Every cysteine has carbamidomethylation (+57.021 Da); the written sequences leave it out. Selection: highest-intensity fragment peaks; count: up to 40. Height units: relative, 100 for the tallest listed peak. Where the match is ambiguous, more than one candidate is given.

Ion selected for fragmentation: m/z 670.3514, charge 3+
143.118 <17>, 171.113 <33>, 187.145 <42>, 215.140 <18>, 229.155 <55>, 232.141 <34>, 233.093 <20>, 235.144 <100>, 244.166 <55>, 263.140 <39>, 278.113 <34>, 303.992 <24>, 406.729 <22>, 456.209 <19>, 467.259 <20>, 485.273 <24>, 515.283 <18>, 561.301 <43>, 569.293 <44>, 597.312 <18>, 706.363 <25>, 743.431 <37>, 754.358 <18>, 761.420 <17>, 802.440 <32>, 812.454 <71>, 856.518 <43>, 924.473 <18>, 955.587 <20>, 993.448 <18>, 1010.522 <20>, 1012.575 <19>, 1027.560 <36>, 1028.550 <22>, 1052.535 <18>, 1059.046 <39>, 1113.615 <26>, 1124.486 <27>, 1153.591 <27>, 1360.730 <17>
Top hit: YNQPFFVTSLPDDKIPK, probability 90%
Molecular formula: C95H141N21O27 | Theoretical neutral mass: 2008.0306 Da | Intensity explained: 26% | Bonds covered: 6 of 16 | Protein match: Tripeptidyl-peptidase 2 (TPP2, A5PK39) | Measured neutral mass: 2008.032 Da | Residues whose order the peaks leave open: Y1-N2, P4-V7, S9-L10, P11-I15, P16-K17
Fragment matches:
143.118 <17> <unknown>, 171.113 <33> <unknown>, 187.145 <42> <unknown>, 215.140 <18> <unknown>, 229.155 <55> <unknown>, 232.141 <34> <unknown>, 233.093 <20> <unknown>, 235.144 <100> <unknown>, 244.166 <55> <y2>, 263.140 <39> <unknown>, 278.113 <34> <b2>, 303.992 <24> <unknown>, 406.729 <22> <y7++>, 456.209 <19> <internal-PDDK>, 467.259 <20> <unknown>, 485.273 <24> <unknown>, 515.283 <18> <unknown>, 561.301 <43> <unknown>, 569.293 <44> <internal-PDDKI>, 597.312 <18> <unknown>, 706.363 <25> <unknown>, 743.431 <37> <unknown>, 754.358 <18> <unknown>, 761.420 <17> <unknown>, 802.440 <32> <y14++>, 812.454 <71> <y7>, 856.518 <43> <unknown>, 924.473 <18> <unknown>, 955.587 <20> <unknown>, 993.448 <18> <unknown>, 1010.522 <20> <unknown>, 1012.575 <19> <y9>, 1027.560 <36> <unknown>, 1028.550 <22> <unknown>, 1052.535 <18> <unknown>, 1059.046 <39> <unknown>, 1113.615 <26> <y10>, 1124.486 <27> <unknown>, 1153.591 <27> <unknown>, 1360.730 <17> <unknown>
Likely co-fragmented peptide: LGGSAVISLEGKPL (2+), giving b2 171.113, y2 229.155, b6 485.273, y7 743.431, y8 856.518, y9 955.587

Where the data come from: The sample was sourced from Bos taurus. Conditions of this sample: material: testes parenchyma. The protease here was trypsin. How were the spectra acquired? On Q Exactive, using HCD.